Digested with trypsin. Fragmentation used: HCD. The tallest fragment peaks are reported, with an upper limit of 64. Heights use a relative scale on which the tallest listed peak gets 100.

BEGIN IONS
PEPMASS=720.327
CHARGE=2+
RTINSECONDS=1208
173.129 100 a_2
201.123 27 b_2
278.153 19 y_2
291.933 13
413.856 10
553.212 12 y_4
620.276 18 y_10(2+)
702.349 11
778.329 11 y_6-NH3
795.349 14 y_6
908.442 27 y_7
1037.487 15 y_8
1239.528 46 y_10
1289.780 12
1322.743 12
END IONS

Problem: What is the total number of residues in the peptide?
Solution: Residue count: 12.

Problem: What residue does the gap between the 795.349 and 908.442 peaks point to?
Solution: It works out to 113.093, which fits leucine or isoleucine (L/I) (residue mass 113.084).

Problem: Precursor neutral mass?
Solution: M = (m/z − 1.00728) × 2 = 1438.639 Da.

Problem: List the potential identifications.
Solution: {"SLSDEINKC(cam)DMK": 0.90}

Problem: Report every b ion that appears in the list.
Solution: b2.

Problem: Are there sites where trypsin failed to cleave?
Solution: After K8; 1 in total.

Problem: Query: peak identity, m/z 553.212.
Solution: The ion y_4 accounts for m/z 553.212: the last 4 residues (CDMK), charge 1+.

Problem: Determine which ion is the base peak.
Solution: m/z 173.129 is identified as a_2, representing the first 2 residues (SL), charge 1+, minus CO.